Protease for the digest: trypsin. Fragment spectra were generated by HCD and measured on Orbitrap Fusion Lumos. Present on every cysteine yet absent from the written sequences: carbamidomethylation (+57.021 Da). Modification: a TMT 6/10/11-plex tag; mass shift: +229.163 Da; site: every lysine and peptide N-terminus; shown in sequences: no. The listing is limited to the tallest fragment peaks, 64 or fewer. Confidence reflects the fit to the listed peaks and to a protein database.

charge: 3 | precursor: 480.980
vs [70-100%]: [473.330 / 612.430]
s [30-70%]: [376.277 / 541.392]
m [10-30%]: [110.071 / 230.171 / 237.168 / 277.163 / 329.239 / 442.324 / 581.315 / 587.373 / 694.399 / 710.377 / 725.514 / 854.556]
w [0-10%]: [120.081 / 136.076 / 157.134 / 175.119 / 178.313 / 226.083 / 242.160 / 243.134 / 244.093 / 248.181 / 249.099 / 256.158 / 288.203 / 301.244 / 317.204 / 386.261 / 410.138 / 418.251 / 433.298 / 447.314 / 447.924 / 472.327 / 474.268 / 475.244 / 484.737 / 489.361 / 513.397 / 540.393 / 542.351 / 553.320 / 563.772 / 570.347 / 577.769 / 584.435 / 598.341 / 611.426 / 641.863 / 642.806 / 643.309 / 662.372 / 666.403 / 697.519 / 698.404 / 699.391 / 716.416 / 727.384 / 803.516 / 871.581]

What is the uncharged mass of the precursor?
In daltons, 1439.918, from (m/z − 1.00728) × 3.

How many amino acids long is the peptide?
It has 9 residues.

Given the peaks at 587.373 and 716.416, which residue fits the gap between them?
The residue matching the gap of 129.043 is glutamate (E), residue mass 129.043.

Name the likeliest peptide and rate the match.
VIVAIENPK
ID confidence: 0.99

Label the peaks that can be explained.
y1: 376.277
y2: 473.330
y2++: 237.168
y3: 587.373
y4: 716.416
b1: 329.239
b2: 442.324
b3: 541.392
b4: 612.430
b5: 725.514
b6: 854.556
y3-NH3: 570.347
y4-H2O: 698.404
y4-NH3: 699.391
a1: 301.244
a3: 513.397
a4: 584.435
a5: 697.519
int(EN-H2O): 226.083
int(IE): 243.134
int(EN): 244.093
whole tag: 230.171